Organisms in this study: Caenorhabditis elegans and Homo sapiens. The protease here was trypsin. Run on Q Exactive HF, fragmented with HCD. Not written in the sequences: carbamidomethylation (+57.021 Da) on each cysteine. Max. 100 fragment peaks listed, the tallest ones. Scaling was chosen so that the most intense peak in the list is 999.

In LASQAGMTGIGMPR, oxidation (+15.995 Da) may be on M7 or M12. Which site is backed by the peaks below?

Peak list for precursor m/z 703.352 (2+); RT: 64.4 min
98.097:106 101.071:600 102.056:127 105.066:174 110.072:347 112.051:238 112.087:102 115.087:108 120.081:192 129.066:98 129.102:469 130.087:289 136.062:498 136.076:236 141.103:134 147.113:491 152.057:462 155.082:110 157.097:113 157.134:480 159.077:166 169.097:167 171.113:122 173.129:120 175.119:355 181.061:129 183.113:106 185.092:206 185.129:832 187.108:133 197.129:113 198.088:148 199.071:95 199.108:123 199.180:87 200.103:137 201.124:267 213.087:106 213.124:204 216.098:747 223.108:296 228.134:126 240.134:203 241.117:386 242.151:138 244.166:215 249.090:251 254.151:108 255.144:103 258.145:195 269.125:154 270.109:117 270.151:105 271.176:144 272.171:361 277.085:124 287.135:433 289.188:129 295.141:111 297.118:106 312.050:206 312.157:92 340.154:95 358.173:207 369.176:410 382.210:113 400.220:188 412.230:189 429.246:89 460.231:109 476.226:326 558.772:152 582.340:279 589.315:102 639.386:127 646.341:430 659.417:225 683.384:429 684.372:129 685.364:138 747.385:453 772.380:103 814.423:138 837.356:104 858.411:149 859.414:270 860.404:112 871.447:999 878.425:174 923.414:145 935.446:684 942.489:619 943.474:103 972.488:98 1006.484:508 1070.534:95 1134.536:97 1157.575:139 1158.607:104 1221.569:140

The modification sits at M12, so the peptide is LASQAGMTGIGM(ox)PR. It is M12, and not M7, that fits y4 at 476.226, y6 at 646.341 and y7 at 747.385.

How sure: near certain
Identified fragments: 175.119 is y1 +R; 272.171 is y2 +P; 476.226 is y4 +GM(ox); 589.315 is y5 +I; 646.341 is y6 +G; 747.385 is y7 +T; 878.425 is y8 +M; 935.446 is y9 +G; 1006.484 is y10 +A; 1221.569 is y12 +SQ; 185.129 is b2 +LA; 400.220 is b4 +SQ; 1134.536 is b12; 255.144 is y2-NH3; 412.230 is y4-CH4SO; 582.340 is y6-CH4SO; 683.384 is y7-CH4SO; 814.423 is y8-CH4SO; 871.447 is y9-CH4SO; 942.489 is y10-CH4SO; 558.772 is y11-H2O^2; 1157.575 is y12-CH4SO; 254.151 is b3-H2O; 382.210 is b4-H2O; 1070.534 is b12-CH4SO; 157.134 is a2; 244.166 is a3; 228.134 is internal GIG; 269.125 is internal ASQ-H2O; 287.135 is internal ASQ; 358.173 is internal ASQA; 101.071 is immonium Q; 112.087 is immonium R-NH3